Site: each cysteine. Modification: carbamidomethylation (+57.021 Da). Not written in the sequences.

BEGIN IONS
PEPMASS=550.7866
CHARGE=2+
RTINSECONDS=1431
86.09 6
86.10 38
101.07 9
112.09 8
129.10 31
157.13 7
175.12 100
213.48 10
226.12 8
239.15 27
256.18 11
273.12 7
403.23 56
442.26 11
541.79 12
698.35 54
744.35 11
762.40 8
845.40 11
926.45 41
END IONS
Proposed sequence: VRTPEDLDR
Estimated confidence: 99%
Mods: none | Elemental formula: C45H77N15O17 | Monoisotopic mass: 1099.5622 Da | Precursor mass error: -3.2 ppm | Cleavages seen: 4 of 8 | Measured neutral mass: 1099.559 Da | Stretches of unproven order: V1-R2, P4-D6, L7-D8
Peak identities: y1 at 175.12, y3 at 403.23, b6 at 698.35, b8 at 926.45, immonium L/I at 86.10, b2-NH3 at 239.15, precursor-H2O++ at 541.79, y6 at 744.35, y7 at 845.40, b2 at 256.18, immonium R-NH3 at 112.09, y2-NH3 at 273.12

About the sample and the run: The sample was prepared from Microbacterium sp. Proteins separated briefly by SDS-PAGE, excised as polyacrylamide bands, trypsin-digested; peptides analysed by nanoLC-MS/MS on a Q Exactive HF with a 180-min gradient. Sample conditions: strain: Viu2A. The enzyme used for digestion was trypsin. Spectra from Q Exactive HF.